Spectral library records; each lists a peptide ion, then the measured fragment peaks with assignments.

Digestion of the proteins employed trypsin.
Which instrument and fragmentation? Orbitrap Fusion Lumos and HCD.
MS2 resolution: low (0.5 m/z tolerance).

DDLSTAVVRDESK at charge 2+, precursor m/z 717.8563
173.07;9
183.08;6
185.08;7
201.12;13
231.05;30 b2
234.16;27 y2
235.05;6
316.10;7 a3
344.19;29 b3
345.20;11
363.09;9 y3
413.13;17 b4-H2O
431.21;15 b4
496.26;9
500.35;7
502.90;27 y9(2+)
514.21;9 b5-H2O
520.05;6
546.45;46 y10(2+)
567.20;8
585.33;20 b6-H2O
602.99;59 y11(2+)
634.36;22 y5
635.34;6 y5 13C
642.57;9
660.34;11 y12(2+)
660.98;15
699.71;19
700.32;19
702.41;7 b7
704.48;6
709.14;30 p-H2O(2+)
733.44;41 y6
734.48;14 y6 13C
775.49;8
832.48;69 y7
833.45;16 y7 13C
876.44;12
885.51;6 y8-H2O
903.52;72 y8
904.49;26 y8 13C
925.73;7
926.41;8
957.51;7 b9
963.56;11
971.62;7
986.46;6 y9-H2O
987.46;7 y9-NH3
1004.59;74 y9
1005.61;40 y9 13C
1038.53;8
1055.61;8 b10-NH3
1072.51;13 b10
1073.54;19 y10-H2O
1074.62;14 y10-H2O 13C
1091.59;100 y10
1092.58;57 y10 13C
1173.64;10 a11
1201.66;32 b11
1202.65;17 b11 13C
1204.63;6 y11
1288.66;9 b12
1289.67;7 b12 13C
1306.63;7
Confidence: almost certain, 99%